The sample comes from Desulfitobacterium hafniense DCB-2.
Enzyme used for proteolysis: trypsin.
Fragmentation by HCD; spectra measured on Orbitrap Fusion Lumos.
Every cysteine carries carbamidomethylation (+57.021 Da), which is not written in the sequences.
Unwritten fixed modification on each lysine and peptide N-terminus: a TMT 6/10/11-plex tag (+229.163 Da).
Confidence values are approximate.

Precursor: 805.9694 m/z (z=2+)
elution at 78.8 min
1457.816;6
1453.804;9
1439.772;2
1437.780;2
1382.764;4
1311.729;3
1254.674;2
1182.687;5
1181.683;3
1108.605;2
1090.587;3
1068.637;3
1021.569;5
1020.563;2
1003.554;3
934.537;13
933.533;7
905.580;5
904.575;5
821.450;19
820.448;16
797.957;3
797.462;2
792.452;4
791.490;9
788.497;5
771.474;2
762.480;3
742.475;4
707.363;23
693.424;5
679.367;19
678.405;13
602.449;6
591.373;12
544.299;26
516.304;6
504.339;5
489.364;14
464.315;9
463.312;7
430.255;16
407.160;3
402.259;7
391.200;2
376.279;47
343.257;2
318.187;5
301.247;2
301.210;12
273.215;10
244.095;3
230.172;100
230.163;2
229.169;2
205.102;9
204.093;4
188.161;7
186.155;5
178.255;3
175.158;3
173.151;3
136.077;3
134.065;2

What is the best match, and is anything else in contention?
AENYLLSSQK
ID confidence: 99%

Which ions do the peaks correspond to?
  376.279 y1
  504.339 y2
  591.373 y3
  678.405 y4
  791.490 y5
  904.575 y6
  1181.683 y8
  301.210 b1
  430.255 b2
  544.299 b3
  707.363 b4
  820.448 b5
  933.533 b6
  1020.563 b7
  273.215 a1
  402.259 a2
  516.304 a3
  679.367 a4
  792.452 a5
  797.462 parent-NH3^2
  244.095 int(EN)
  391.200 int(NYL)
  407.160 int(ENY)
  136.077 Y immonium
  230.172 whole tag
  797.957 parent-NH3^2+i
  905.580 y6+i